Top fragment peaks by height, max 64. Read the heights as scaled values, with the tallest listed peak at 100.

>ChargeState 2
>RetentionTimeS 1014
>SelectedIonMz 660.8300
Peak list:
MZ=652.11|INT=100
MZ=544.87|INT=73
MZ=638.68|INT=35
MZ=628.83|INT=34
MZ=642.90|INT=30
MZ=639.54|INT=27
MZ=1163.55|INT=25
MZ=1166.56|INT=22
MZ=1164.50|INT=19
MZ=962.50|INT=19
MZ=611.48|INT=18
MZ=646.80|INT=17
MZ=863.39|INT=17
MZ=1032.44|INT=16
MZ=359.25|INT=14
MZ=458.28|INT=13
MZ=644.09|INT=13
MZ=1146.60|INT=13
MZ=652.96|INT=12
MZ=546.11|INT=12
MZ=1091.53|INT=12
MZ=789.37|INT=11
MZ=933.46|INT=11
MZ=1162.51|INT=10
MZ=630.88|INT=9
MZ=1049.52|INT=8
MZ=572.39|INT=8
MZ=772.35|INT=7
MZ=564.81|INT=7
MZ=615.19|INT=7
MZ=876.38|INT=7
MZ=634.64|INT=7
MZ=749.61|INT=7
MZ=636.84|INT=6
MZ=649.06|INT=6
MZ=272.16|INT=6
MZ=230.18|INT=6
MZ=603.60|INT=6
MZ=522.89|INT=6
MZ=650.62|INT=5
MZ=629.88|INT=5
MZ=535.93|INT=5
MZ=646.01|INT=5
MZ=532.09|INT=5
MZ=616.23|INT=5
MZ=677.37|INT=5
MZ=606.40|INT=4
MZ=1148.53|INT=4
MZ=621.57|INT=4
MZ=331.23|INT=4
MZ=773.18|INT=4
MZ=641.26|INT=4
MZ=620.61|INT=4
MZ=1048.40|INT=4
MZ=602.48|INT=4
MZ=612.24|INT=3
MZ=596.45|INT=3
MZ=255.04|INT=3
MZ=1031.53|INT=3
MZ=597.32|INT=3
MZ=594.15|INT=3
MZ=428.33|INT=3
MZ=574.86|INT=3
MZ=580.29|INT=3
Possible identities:
1. (+229.16)-EVNGC(+57.02)SGVNR, probability 99%
Modified residues: a TMT 6/10/11-plex tag on the N-terminus and carbamidomethylation on C5
Elemental formula: C49[13C]4H90N17[15N]O19S
Monoisotopic mass: 1319.6455 Da
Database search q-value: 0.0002
Source protein: Rho GTPase-activating protein 11A (ARHGAP11A, Q6P4F7)
Location: 447-456
Organism: Homo sapiens
Order not fixed by the main ion series: G4-C5
Matched peaks: 272.16 -> y2-NH3, 331.23 -> a1, 359.25 -> b1, 428.33 -> y4-NH3, 458.28 -> b2, 572.39 -> b3, 611.48 -> b4-H2O, 652.11 -> prec-H2O²⁺, 772.35 -> b5-NH3, 773.18 -> b5-NH3 iso1, 789.37 -> b5, 863.39 -> y8, 876.38 -> b6, 933.46 -> b7, 962.50 -> y9, 1032.44 -> b8, 1146.60 -> b9

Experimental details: Taxonomy: Homo sapiens. Recorded for this sample: fraction: 5. enzyme=trypsin. Mass spectrometer: Orbitrap Fusion Lumos. Fragmentation method: CID. MS2 resolution: low (0.5 m/z tolerance).